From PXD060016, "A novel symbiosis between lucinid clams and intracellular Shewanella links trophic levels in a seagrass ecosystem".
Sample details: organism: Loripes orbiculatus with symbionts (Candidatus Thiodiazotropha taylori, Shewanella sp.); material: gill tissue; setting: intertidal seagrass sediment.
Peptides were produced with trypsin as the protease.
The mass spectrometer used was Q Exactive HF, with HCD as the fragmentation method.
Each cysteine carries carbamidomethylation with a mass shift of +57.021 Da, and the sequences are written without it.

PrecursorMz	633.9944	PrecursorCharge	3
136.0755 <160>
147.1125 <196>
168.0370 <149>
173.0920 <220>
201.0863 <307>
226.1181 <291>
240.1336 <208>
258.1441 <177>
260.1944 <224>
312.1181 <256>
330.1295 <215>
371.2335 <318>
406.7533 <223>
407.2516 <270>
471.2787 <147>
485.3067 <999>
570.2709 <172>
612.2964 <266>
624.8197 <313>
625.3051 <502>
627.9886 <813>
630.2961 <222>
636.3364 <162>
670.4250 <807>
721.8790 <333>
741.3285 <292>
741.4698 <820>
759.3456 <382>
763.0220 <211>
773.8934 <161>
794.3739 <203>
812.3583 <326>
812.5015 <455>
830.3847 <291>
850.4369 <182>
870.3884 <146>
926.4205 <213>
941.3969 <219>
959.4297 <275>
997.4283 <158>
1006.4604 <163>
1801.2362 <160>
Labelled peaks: 147.1125 y1 +K; 260.1944 y2 +L; 485.3067 y4 +PQ; 670.4250 y6 +GK; 741.4698 y7 +A; 371.2335 y7 2+; 812.5015 y8 +A; 406.7533 y8 2+; 471.2787 y9 2+ +E; 721.8790 y14 2+; 850.4369 y16 2+ +EK; 201.0863 b2 +EA; 330.1295 b3 +E; 759.3456 b7; 830.3847 b8 +A; 959.4297 b9 +E; 312.1181 b3-H2O; 612.2964 b6-H2O; 741.3285 b7-H2O; 173.0920 a2; 627.9886 precursor-H2O 3+; 226.1181 int PQ; 240.1336 int EK-H2O; 258.1441 int EK
Proposed peptides:
1) EAEKTAEAEEAAGKPQLK, 99%
Modified residues: none; Calculated mass: 1898.9585 Da; Explained intensity: 69%; Source protein: DUF1631 domain-containing protein (JAZ07_09610, A0A9E4N4S7); Observed mass: 1898.961 Da